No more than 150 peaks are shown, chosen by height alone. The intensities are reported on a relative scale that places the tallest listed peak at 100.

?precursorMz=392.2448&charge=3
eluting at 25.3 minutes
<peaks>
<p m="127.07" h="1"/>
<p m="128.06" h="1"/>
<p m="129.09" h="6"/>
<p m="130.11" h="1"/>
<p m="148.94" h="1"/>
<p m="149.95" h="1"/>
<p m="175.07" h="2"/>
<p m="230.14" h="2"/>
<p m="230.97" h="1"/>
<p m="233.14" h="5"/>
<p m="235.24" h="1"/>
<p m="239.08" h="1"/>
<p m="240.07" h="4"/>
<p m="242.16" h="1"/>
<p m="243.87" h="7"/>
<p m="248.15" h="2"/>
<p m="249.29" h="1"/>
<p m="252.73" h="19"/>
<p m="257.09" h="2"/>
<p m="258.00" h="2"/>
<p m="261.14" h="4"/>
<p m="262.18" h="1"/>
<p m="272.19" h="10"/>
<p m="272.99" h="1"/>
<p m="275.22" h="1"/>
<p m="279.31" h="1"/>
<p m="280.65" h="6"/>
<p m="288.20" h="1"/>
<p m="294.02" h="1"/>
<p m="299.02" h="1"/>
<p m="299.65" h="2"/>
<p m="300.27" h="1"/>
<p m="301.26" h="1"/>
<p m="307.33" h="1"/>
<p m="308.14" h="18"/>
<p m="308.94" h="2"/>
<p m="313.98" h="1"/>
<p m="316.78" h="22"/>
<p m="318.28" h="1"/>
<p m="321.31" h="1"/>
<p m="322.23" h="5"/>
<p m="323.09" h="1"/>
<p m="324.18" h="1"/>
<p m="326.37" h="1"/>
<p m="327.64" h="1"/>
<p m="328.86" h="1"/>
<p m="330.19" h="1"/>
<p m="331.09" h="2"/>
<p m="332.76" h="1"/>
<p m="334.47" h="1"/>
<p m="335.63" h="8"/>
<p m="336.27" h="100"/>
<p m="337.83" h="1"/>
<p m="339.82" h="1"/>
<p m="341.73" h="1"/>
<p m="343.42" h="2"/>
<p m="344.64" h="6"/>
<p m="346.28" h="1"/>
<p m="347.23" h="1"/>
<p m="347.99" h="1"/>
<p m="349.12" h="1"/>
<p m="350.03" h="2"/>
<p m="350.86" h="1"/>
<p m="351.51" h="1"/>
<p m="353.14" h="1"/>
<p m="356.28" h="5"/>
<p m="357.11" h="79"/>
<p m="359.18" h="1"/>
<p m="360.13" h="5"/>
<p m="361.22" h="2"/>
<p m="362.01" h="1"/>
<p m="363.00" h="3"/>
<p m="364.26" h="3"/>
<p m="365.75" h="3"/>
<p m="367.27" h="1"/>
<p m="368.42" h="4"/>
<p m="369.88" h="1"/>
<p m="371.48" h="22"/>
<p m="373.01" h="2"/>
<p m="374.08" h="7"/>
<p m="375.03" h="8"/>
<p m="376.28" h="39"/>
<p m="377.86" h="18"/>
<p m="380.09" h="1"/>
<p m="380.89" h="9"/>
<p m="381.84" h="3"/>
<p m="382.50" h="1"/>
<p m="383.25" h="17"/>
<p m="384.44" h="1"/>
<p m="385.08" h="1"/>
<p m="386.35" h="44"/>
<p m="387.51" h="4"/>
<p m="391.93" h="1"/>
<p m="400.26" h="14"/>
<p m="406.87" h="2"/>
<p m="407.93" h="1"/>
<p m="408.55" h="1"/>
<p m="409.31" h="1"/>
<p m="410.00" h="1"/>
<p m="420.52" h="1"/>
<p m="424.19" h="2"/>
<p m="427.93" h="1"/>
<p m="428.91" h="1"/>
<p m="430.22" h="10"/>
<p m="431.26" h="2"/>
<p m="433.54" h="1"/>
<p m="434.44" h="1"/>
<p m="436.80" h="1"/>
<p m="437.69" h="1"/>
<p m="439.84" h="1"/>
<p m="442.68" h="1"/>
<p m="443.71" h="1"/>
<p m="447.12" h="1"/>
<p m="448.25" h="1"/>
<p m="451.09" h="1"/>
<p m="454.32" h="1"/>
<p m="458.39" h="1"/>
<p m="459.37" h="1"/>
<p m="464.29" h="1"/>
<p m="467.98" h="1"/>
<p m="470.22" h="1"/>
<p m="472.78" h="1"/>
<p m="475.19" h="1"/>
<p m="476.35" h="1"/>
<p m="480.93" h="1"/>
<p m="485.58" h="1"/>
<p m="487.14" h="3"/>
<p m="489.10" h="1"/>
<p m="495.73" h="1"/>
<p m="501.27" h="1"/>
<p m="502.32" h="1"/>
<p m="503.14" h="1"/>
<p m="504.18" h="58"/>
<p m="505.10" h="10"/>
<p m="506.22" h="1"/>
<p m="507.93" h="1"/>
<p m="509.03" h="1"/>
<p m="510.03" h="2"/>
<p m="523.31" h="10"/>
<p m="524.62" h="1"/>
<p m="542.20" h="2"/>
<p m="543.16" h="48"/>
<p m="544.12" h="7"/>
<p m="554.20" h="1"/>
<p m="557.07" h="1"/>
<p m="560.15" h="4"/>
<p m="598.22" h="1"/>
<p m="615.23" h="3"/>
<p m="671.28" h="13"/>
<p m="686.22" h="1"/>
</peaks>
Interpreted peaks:
376.28,y_1 +K(tmt)
560.15,y_3 +PS
430.22,y_7²⁺
374.08,b_2 +(tmt)-SG
615.23,b_5 +GLA
308.14,b_5²⁺
357.11,b_6²⁺ +P
400.26,b_7²⁺ +S
543.16,y_3-NH3
386.35,precursor-H2O³⁺
Proposed peptide: (tmt)-SGGLAPSK(tmt)
Posterior probability: 0.90
Mods: a TMT 6/10/11-plex tag on the N-terminus and a TMT 6/10/11-plex tag on K8 | Precursor mass error: +0.2 ppm | Matched intensity: 34% | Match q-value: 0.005 | Protein: Zinc finger CCHC-type and RNA-binding motif-containing protein 1 (Zcrb1, Q9CZ96) | Protein positions: 2-9 | Protein's organism: Mus musculus | Neutral mass: 1173.713 Da

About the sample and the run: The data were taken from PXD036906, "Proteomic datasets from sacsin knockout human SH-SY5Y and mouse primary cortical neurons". The sample originates from Mus musculus. The study asks how loss of sacsin, the protein mutated in the inherited cerebellar ataxia ARSACS, causes cellular deficits. Sacsin knockout and wild type human SH-SY5Y cells and mouse primary cortical neurons were profiled by proteome, phosphoproteome, kinome and surfaceome analyses. The single run here is a TMT-multiplexed primary neuron proteome search result that combines both genotypes. Proteolysis was carried out with trypsin. The fragments were produced by CID. Fragment m/z values are accurate only to about 0.5.